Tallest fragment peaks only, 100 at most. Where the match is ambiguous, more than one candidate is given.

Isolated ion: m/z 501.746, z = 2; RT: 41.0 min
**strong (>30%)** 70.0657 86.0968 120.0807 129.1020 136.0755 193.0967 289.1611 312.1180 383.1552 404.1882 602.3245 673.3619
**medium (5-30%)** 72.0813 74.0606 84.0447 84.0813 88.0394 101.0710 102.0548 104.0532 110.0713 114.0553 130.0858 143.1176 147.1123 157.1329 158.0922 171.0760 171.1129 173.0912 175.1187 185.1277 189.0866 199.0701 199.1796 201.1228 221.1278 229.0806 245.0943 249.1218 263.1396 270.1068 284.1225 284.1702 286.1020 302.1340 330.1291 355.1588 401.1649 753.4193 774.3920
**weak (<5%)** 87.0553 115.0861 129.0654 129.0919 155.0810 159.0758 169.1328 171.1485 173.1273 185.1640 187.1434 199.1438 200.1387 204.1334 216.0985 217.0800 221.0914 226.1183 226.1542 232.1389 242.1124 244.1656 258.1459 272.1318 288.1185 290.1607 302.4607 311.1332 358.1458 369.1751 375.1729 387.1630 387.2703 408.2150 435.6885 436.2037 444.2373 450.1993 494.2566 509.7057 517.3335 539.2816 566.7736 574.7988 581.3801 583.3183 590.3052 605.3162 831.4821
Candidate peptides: {"(+42.01)-ADTAVVDGGR": "99%"}
Modified residues: acetylation on the N-terminus
Elemental formula: C40H67N13O17
Explained intensity: 50%
Bonds covered: 8 of 9
Measured neutral mass: 1001.477 Da
Peaks accounted for:
72.0813,imm(V)
74.0606,imm(T)
88.0394,imm(D)
114.0553,b1
143.1176,internal-AV-CO
155.0810,internal-TA-H2O
158.0922,y1-NH3
171.1129,internal-AV
171.1485,internal-VV-CO
173.0912,internal-TA
175.1187,y1
189.0866,internal-DT-CO
199.0701,internal-DT-H2O
199.1438,internal-VV
217.0800,internal-DT
229.0806,b2
232.1389,y2
270.1068,internal-DTA-H2O
272.1318,y3-NH3
288.1185,internal-DTA
289.1611,y3
302.1340,a3
312.1180,b3-H2O
330.1291,b3
383.1552,b4-H2O
387.1630,y4-NH3
401.1649,b4
404.1882,y4
602.3245,y6
673.3619,y7

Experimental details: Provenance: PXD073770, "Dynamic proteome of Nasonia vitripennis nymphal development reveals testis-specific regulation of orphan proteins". The biological material was derived from Nasonia vitripennis. Digestion: trypsin. Mass spectrometer: Q Exactive HF.